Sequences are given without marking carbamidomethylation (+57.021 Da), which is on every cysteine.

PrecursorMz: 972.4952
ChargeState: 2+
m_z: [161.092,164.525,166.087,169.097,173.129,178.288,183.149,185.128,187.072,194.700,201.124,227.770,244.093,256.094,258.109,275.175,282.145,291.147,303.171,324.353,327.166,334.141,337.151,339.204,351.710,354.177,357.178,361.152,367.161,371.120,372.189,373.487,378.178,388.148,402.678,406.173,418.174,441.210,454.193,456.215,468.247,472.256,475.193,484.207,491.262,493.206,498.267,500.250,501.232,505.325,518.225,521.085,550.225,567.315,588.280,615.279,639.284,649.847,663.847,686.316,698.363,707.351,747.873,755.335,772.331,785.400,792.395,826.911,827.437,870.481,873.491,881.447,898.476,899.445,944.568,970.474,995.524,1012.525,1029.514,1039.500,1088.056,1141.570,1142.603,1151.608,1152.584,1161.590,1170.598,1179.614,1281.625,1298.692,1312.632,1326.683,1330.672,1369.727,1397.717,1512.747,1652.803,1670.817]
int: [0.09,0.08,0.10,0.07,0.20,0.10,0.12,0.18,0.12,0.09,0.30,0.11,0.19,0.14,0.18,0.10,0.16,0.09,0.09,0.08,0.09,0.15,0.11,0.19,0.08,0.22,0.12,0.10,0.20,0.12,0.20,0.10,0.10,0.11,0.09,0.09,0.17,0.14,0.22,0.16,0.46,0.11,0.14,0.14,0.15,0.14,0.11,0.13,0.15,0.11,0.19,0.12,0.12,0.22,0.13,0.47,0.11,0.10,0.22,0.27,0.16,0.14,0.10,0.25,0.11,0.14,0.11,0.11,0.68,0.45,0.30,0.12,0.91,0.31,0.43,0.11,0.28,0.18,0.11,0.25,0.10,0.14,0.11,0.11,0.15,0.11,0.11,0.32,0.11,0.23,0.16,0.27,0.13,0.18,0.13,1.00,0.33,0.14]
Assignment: LSGNEIGRAPPSFADASIAA (confidence 99%)
Elemental formula: C84H134N24O29 | Error: +0.5 ppm | Share of listed intensity explained: 48% | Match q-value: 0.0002 | Cleavage: one end was not made by the enzyme | Order not shown by the fragments: L1-S2, G3-N4, G7-R8, P11-S12
Labelled peaks: 161.09 is y2+ | 1330.67 is y14+ | 201.12 is b2+ | 372.19 is b4+ | 501.23 is b5+ | 827.44 is b8+ | 898.48 is b9+ | 995.52 is b10+ | 498.27 is b10++ | 1179.61 is b12+ | 1326.68 is b13+ | 663.85 is b13++ | 1397.72 is b14+ | 1512.75 is b15+ | 792.40 is b16++ | 1670.82 is b17+ | 354.18 is b4-H2O+ | 484.21 is b5-NH3+ | 881.45 is b9-NH3+ | 747.87 is b15-H2O++ | 1652.80 is b17-H2O+ | 826.91 is b17-H2O++ | 173.13 is a2+ | 870.48 is a9+ | 1298.69 is a13+ | 1369.73 is a14+ | 258.11 is internal-ADA | 282.15 is internal-PPS | 334.14 is internal-FAD | 357.18 is internal-NEI | 388.15 is internal-SGNE | 500.25 is internal-PPSFA | 518.23 is internal-PSFAD | 615.28 is internal-PPSFAD

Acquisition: The sample was obtained from Caenorhabditis elegans. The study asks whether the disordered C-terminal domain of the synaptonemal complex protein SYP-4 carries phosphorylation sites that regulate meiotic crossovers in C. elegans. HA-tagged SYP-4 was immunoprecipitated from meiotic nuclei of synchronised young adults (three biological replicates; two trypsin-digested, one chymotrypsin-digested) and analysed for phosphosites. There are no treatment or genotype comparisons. Recorded for this sample: strain: syp-4::ha(ie29); gfp::cosa-1(meIs8); genotype: HA-tagged SYP-4, GFP-tagged COSA-1; material: meiotic nuclei from germline; time: young adult (48 hours after L1); medium: peptone-enriched nematode growth medium with E. coli OP50; treatment: bait: anti-HA antibody (SYP-4::HA); extract: anti-HA immunoprecipitation, in-gel digestion. Enzyme: chymotrypsin.